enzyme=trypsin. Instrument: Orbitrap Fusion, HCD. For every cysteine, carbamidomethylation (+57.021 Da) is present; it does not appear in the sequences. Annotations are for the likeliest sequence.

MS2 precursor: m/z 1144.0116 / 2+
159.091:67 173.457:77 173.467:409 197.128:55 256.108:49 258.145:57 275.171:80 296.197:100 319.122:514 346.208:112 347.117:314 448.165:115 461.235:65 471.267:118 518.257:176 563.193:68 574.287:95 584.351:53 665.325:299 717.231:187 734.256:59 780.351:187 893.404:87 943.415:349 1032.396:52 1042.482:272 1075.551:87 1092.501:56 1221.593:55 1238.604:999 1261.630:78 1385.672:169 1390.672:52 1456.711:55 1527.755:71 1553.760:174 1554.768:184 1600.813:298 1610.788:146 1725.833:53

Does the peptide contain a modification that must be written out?
Modifications to report: none.

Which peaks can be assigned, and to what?
159.09,Imm-W
197.13,int. PV
258.15,y(2)-NH3
275.17,y(2)
296.20,int. PVV
319.12,a(2)
346.21,y(3)
347.12,b(2)
448.17,b(3)
461.24,y(4)
518.26,y(5)
563.19,b(4)
574.29,int. PVVYD
665.33,y(6)
717.23,b(6)-NH3
734.26,b(6)
780.35,y(7)
943.42,y(8)
1032.40,b(9)-NH3
1042.48,y(9)
1238.60,y(11)
1385.67,y(12)
1456.71,y(13)
1553.76,y(14)
1554.77,y(14) iso1
1610.79,y(15)

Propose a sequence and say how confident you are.
CWTDNGPAFPVVYDFGDAQK, 99%